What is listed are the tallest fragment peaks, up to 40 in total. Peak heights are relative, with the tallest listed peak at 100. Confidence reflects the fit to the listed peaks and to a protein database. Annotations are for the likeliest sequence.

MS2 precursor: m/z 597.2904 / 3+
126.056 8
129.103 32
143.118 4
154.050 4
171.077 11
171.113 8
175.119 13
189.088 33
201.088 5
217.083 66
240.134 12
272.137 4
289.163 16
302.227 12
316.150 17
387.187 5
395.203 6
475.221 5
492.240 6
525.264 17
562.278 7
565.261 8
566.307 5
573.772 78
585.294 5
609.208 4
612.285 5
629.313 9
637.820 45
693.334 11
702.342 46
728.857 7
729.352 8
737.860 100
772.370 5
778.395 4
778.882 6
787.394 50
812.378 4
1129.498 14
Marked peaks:
143.12 → internal VA-CO
171.11 → internal VA
175.12 → y1
189.09 → a2
201.09 → internal AE
217.08 → b2
272.14 → y2-NH3
289.16 → y2
316.15 → b3
387.19 → b4
395.20 → y6²⁺
492.24 → y12³⁺
525.26 → y13³⁺
565.26 → y9-NH3²⁺
573.77 → y9²⁺
637.82 → y10²⁺
693.33 → y11-H2O²⁺
702.34 → y11²⁺
728.86 → y12-H2O²⁺
729.35 → y12-NH3²⁺
737.86 → y12²⁺
772.37 → y6-NH3
778.40 → y13-H2O²⁺
778.88 → y13-NH3²⁺
787.39 → y13²⁺
Likeliest peptide: SEVAEKPMETNRENR
Match confidence: 99%
Mass error: +3.9 ppm

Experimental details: Sample from Ursus arctos arctos. Enzymatic digestion was performed using trypsin. Which instrument and fragmentation? Q Exactive HF and HCD.